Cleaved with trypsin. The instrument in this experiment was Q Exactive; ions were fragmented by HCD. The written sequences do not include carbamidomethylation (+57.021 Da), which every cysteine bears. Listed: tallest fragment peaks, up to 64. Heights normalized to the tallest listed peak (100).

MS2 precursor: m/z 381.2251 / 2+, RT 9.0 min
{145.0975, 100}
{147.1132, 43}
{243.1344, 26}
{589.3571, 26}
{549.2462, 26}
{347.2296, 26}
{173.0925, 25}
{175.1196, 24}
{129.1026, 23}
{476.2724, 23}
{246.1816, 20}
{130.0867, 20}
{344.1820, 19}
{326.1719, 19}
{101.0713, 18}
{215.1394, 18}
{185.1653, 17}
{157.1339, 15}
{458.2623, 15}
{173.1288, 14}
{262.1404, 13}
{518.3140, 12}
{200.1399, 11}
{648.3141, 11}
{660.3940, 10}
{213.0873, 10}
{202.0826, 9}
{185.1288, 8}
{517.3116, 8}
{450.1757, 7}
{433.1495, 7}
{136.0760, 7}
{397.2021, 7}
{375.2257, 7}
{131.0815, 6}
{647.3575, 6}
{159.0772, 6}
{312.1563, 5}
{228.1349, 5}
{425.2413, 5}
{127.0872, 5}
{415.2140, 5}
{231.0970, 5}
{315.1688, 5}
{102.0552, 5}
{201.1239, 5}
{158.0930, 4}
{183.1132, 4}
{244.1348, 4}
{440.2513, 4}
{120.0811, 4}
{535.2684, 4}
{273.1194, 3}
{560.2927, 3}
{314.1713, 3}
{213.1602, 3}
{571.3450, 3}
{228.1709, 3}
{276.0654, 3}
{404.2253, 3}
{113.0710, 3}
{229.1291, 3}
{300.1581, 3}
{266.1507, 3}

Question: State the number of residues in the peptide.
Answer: Number of residues: 7.

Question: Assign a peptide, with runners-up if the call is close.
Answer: TAIETVK (prob. 0.99)

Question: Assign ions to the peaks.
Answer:
| m/z | ion |
|---|---|
| 147.1132 | y1 |
| 246.1816 | y2 |
| 347.2296 | y3 |
| 476.2724 | y4 |
| 589.3571 | y5 |
| 660.3940 | y6 |
| 173.0925 | b2 |
| 129.1026 | y1-H2O |
| 130.0867 | y1-NH3 |
| 228.1709 | y2-H2O |
| 458.2623 | y4-H2O |
| 571.3450 | y5-H2O |
| 145.0975 | a2 |
| 157.1339 | int(AI-CO) |
| 173.1288 | int(TV-CO) |
| 183.1132 | int(TV-H2O) |
| 185.1288 | int(AI) |
| 201.1239 | int(TV) |
| 213.0873 | int(ET-H2O) |
| 215.1394 | int(IE-CO) |
| 231.0970 | int(ET) |
| 243.1344 | int(IE) |
| 314.1713 | int(AIE) |
| 326.1719 | int(IET-H2O) |
| 344.1820 | int(IET) |
| 102.0552 | immonium E |

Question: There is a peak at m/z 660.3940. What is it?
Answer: The peak at m/z 660.3940 is the ion y6, which here means the last 6 residues (AIETVK), charge 1+.

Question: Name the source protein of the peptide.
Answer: Ubiquitin receptor RAD23d (RAD23D, Q84L30), residues 28 to 34 (shared; other genes: 2).

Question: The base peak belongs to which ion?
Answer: The ion a2 gives the peak at m/z 145.0975; it corresponds to the first 2 residues (TA), charge 1+, minus CO.

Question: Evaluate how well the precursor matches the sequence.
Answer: Using the theoretical m/z of 381.2238, one obtains an error of +3.4 ppm.